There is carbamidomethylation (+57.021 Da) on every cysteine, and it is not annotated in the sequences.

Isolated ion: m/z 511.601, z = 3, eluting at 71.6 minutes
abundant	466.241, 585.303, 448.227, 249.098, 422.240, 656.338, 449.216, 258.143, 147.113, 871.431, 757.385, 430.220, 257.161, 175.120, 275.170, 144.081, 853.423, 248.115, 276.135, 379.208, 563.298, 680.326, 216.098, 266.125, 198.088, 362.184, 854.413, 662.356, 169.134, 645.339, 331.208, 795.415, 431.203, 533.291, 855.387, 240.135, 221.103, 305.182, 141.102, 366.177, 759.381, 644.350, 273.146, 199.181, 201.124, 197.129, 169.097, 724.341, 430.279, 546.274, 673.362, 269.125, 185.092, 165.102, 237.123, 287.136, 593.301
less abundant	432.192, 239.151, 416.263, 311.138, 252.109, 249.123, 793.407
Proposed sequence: QHLSPVNTAYFQK
Assignment confidence: 99%
Mods: none | Monoisotopic mass: 1531.7783 Da | Share of listed intensity explained: 71% | Cleavages seen: 11 of 12 | Source protein: Alanine--glyoxylate aminotransferase 2, mitochondrial (Agxt2, Q64565) | Protein positions: 70-82 | Species: Rattus norvegicus | Observed mass: 1531.781 Da | Stretches of unproven order: Q1-H2
Fragment matches: 147.11 y1, 275.17 y2, 422.24 y3, 585.30 y4, 656.34 y5, 757.39 y6, 871.43 y7, 266.13 b2, 379.21 b3, 466.24 b4, 563.30 b5, 662.36 b6, 257.16 y2-H2O, 258.14 y2-NH3, 853.42 y7-H2O, 854.41 y7-NH3, 248.12 b2-H2O, 249.10 b2-NH3, 362.18 b3-NH3, 448.23 b4-H2O, 449.22 b4-NH3, 546.27 b5-NH3, 273.15 b5-H2O 2+, 644.35 b6-H2O, 645.34 b6-NH3, 759.38 b7-NH3, 430.22 b8-H2O 2+, 169.13 int. PV-CO, 185.09 int. SP, 197.13 int. PV, 198.09 int. NT-H2O, 201.12 int. LS, 216.10 int. NT, 269.13 int. NTA-H2O, 276.14 int. FQ, 287.14 int. NTA, 311.14 int. YF

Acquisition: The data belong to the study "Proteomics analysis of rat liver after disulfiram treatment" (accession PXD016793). The sample under study is from Rattus norvegicus. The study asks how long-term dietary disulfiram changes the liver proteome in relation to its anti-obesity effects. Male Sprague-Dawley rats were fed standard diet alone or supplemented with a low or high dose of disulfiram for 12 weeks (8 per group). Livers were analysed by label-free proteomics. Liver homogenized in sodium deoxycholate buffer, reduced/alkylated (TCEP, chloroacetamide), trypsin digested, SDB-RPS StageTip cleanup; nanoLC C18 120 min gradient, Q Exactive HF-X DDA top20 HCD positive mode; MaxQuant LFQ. The protease here was trypsin. Frag. method: HCD.